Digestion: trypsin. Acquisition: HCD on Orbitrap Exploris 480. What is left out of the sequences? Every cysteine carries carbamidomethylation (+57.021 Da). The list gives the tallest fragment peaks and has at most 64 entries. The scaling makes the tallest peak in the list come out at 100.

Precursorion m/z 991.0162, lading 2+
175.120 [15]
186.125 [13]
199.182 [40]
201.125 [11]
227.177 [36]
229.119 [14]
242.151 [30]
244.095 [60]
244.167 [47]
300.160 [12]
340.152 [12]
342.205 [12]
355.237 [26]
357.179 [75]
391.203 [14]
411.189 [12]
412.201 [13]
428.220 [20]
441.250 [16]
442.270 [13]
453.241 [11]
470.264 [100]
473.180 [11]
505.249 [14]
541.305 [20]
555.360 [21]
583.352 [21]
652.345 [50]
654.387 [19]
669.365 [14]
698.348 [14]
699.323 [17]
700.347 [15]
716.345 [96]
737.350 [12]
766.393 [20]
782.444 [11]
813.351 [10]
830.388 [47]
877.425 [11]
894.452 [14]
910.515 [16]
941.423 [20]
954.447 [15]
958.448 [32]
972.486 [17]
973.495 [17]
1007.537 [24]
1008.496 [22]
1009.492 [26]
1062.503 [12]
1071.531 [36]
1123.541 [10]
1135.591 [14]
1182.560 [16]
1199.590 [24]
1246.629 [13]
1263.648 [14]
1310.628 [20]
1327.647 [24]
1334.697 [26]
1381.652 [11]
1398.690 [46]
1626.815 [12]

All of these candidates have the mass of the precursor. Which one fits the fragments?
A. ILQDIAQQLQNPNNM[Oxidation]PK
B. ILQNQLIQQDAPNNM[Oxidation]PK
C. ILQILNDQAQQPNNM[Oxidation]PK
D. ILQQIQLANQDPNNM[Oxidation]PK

Answer: A, ILQDIAQQLQNPNNM[Oxidation]PK. Series b and y, matched ions: 18 for A, 7 for B, 7 for C and 7 for D.

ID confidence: 0.99
Fragment annotation: 244.167 [y2], 391.203 [y3], 505.249 [y4], 716.345 [y6], 830.388 [y7], 958.448 [y8], 1071.531 [y9], 1199.590 [y10], 1327.647 [y11], 1398.690 [y12], 1626.815 [y14], 227.177 [b2], 355.237 [b3], 470.264 [b4], 583.352 [b5], 654.387 [b6], 782.444 [b7], 910.515 [b8], 441.250 [y4-CH4SO], 652.345 [y6-CH4SO], 699.323 [y6-NH3], 766.393 [y7-CH4SO], 894.452 [y8-CH4SO], 941.423 [y8-NH3], 1007.537 [y9-CH4SO], 1135.591 [y10-CH4SO], 1182.560 [y10-NH3], 1263.648 [y11-CH4SO], 1310.628 [y11-NH3], 1334.697 [y12-CH4SO], 1381.652 [y12-NH3], 453.241 [b4-NH3], 199.182 [a2], 442.270 [a4], 201.125 [internal DI-CO], 229.119 [internal DI], 242.151 [internal LQ], 244.095 [internal QD], 300.160 [internal DIA], 357.179 [internal LQD], 428.220 [internal QDIA]